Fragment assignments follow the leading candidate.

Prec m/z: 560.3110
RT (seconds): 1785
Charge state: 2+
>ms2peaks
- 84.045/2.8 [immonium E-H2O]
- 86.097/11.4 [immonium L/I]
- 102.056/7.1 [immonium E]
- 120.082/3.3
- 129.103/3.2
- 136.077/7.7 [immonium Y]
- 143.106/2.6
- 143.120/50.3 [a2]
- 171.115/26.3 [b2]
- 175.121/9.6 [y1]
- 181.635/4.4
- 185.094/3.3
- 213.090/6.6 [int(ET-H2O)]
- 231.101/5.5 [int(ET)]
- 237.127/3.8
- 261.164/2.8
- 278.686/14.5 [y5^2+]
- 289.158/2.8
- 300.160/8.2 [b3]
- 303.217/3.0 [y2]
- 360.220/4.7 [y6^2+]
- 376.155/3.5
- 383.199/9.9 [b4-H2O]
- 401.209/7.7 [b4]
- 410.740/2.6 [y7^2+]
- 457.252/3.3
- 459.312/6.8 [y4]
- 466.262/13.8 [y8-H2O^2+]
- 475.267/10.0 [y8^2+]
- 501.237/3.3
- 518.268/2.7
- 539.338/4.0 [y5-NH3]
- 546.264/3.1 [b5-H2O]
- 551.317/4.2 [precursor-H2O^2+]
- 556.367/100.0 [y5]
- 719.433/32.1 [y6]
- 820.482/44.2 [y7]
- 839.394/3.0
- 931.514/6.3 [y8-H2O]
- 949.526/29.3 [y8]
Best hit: GLETYPGVKR
Match probability: 99%
Elemental formula: C50H82N14O15 | Monoisotopic mass: 1118.6084 Da | Order not fixed by the main ion series: G1-L2, G7-V8

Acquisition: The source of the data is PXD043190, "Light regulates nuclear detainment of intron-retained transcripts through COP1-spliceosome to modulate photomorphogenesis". In terms of species, the sample is from Arabidopsis thaliana. Protein cleavage by trypsin. Fragmentation was carried out by HCD, with Orbitrap Fusion as the instrument.